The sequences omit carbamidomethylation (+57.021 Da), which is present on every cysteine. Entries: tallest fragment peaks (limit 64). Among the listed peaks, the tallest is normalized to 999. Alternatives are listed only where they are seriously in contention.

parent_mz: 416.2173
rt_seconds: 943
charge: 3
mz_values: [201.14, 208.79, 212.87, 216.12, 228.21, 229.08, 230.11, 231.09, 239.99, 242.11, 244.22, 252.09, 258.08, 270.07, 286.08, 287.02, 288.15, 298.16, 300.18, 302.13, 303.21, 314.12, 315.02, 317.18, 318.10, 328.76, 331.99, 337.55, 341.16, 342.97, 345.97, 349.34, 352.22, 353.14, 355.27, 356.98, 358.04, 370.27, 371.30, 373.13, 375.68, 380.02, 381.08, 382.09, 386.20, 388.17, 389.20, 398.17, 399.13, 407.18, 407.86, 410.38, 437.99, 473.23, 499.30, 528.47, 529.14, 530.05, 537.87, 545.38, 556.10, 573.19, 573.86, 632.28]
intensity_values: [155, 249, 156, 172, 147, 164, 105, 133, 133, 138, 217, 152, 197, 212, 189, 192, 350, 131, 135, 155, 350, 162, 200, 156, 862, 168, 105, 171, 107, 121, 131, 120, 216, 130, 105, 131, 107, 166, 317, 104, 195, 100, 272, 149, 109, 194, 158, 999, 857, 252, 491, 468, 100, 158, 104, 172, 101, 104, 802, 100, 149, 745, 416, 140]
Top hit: TAERDEELKR
Chance of being right: 0.95
Alternative assignments: nothing close
Modifications: none; Precursor mass error: -1.0 ppm; Taxon: Bacillus subtilis; Measured neutral mass: 1245.630 Da; Order not fixed by the main ion series: T1-A2, R4-E6, E7-L8, K9-R10
Ions assigned:
537.87,y8^2
573.19,b5 or y9^2
410.38,p-H2O^3
303.21,y2
302.13,b3
545.38,y4

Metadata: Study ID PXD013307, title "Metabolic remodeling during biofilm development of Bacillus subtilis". Source species: Bacillus subtilis subsp. subtilis NCIB 3610 = ATCC 6051 = DSM 10. Recorded for this sample: strain: NCIB 3610; material: pellicle biofilm cells; time: 28 h. Proteins were cut into peptides with trypsin. Fragmentation technique: HCD. Fragment tolerance: 0.5 m/z.